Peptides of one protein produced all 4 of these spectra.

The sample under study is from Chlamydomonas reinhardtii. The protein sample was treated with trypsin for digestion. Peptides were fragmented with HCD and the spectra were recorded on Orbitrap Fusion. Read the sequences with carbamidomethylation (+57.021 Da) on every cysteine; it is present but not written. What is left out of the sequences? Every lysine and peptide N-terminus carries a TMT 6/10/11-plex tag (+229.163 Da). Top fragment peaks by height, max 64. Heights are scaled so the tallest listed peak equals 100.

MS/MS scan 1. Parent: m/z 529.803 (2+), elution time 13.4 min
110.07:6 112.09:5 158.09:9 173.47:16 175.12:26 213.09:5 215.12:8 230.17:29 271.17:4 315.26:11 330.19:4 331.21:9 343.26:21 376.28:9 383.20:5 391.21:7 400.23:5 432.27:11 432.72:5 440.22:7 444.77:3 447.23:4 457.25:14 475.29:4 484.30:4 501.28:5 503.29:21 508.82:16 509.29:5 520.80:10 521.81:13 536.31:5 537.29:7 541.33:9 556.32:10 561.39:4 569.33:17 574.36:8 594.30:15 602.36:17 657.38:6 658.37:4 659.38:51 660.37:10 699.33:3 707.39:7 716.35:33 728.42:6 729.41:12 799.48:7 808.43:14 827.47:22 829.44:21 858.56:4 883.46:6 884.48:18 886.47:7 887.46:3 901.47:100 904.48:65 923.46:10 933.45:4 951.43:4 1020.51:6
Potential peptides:
#1 LCVGPAGR [very high]
Fragment matches:
112.09,Imm-R-NH3
158.09,y1-NH3+
175.12,y1+
215.12,y2-NH3+
230.17,cleaved tag
315.26,a1+
343.26,b1+
383.20,y4-NH3+
400.23,y4+
440.22,y5-NH3+
457.25,y5+
475.29,a2+
503.29,b2+
520.80,precursor-H2O++
556.32,y6+
574.36,a3+
602.36,b3+
659.38,b4+
699.33,y7-NH3+
716.35,y7+
827.47,b6+
884.48,b7+
Looks chimeric with: TTHPDTLFNASR, 3+, precursor 530.28. Ions: b2+ 432.27, y4+ 447.23, b3+ 569.33, y5+ 594.30, y6+ 707.39, y7+ 808.43, y8+ 923.46

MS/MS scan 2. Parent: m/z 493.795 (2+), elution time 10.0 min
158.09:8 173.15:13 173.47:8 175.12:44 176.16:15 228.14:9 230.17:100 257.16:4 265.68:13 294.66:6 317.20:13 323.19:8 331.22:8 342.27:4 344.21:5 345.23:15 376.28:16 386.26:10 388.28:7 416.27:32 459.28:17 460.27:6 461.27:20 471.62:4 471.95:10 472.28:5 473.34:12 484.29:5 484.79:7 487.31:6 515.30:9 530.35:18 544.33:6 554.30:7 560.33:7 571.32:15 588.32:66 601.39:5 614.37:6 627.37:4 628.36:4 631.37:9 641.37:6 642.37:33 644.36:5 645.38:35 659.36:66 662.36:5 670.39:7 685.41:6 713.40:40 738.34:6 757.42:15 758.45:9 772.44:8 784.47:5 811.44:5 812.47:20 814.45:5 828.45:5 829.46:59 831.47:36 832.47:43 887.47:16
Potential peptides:
#1 SVPEAVR [very high]
Fragment matches:
158.09,y1-NH3+
175.12,y1+
230.17,cleaved tag
257.16,y2-NH3+
317.20,b1+
345.23,y3+
388.28,a2+
416.27,b2+
484.79,precursor-H2O++
554.30,y5-NH3+
571.32,y5+
614.37,a4+
642.37,b4+
670.39,y6+
685.41,a5+
713.40,b5+
812.47,b6+

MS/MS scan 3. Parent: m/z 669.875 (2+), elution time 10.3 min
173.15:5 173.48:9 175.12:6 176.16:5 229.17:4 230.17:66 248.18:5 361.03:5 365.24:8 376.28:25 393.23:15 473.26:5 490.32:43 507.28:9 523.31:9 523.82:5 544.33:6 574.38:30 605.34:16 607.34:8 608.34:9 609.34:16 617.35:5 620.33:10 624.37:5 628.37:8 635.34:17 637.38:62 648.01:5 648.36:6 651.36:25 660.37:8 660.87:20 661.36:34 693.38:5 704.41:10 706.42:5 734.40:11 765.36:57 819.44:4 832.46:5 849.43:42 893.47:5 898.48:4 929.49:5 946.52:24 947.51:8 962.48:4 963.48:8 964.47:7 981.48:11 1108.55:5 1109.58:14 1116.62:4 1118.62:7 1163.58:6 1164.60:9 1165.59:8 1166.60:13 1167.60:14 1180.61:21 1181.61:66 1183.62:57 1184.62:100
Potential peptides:
#1 YNQVDNK [very high]
Fragment matches:
230.17,cleaved tag
365.24,a1+
376.28,y1+
393.23,b1+
490.32,y2+
507.28,b2+
605.34,y3+
607.34,a3+
635.34,b3+
660.87,precursor-H2O++
661.36,precursor-NH3++
704.41,y4+
734.40,b4+
849.43,b5+
929.49,y6-NH3+
946.52,y6+
963.48,b6+

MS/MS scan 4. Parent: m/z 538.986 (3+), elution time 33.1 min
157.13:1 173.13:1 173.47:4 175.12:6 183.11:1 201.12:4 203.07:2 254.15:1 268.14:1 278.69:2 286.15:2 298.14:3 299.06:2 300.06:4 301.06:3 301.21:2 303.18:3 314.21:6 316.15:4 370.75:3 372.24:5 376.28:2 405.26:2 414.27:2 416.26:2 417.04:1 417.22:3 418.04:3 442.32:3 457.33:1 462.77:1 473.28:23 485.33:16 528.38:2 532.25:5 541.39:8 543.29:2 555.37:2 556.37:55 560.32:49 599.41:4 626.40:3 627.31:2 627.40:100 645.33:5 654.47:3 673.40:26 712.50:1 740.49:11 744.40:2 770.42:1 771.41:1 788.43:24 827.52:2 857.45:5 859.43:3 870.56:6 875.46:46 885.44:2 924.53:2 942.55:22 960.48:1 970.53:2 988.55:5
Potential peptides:
#1 AALAALSDLSGLQR [very high]
Fragment matches:
173.13,internal LS-CO
175.12,y1+
183.11,internal LS-H2O
201.12,internal LS
203.07,internal SD
286.15,y2-NH3+
298.14,internal LSD-H2O
301.21,b1+
303.18,y2+
316.15,internal LSD
372.24,b2+
416.26,y3+
457.33,a3+
473.28,y4+
485.33,b3+
528.38,a4+
543.29,y5-NH3+
556.37,b4+
560.32,y5+
599.41,a5+
627.40,b5+
673.40,y6+
740.49,b6+
770.42,y7-H2O+
771.41,y7-NH3+
788.43,y7+
827.52,b7+
857.45,y8-H2O+
875.46,y8+
924.53,b8-H2O+
942.55,b8+
970.53,y9-H2O+
988.55,y9+
Looks chimeric with: LVVITDVIDQNR, 3+, precursor 538.65. Ions: b2+ 442.32, y4+ 532.25, b3+ 541.39, y5+ 645.33, b4+ 654.47, y6+ 744.40, y7+ 859.43, b6+ 870.56, y8+ 960.48

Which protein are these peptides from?
Acyl-coenzyme A oxidase (CHLRE_11g467350v5, A0A2K3D821).

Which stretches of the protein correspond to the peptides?
LCVGPAGR (329-336), AALAALSDLSGLQR (495-508), SVPEAVR (627-633), YNQVDNK (669-675).

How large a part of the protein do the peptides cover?
A total of 36 of 683 residues (5%).